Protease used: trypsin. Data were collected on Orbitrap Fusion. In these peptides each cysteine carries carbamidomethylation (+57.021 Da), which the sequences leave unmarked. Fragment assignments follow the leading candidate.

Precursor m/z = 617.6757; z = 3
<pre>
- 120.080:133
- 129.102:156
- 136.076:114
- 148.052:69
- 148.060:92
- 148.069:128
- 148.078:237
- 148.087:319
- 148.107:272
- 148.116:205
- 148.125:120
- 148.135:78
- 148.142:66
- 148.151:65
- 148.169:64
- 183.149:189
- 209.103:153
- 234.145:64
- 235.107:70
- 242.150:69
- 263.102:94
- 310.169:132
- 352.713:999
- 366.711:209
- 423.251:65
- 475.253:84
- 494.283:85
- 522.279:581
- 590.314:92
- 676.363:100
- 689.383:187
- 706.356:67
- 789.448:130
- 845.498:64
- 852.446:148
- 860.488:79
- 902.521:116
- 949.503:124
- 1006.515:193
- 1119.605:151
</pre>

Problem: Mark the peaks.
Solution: 120.08 b(2)-NH3^2, 129.10 y(1)-H2O, 136.08 immonium Y, 234.15 y(2), 310.17 b(5)^2, 366.71 b(6)^2, 423.25 b(7)^2, 475.25 y(8)^2, 494.28 a(4), 522.28 b(4), 590.31 y(5), 689.38 y(6), 845.50 b(7), 852.45 y(7), 902.52 b(8), 949.50 y(8), 1006.52 y(9), 1119.61 y(10)

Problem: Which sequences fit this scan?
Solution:
- VREHPILGPYVQDLSK (99%)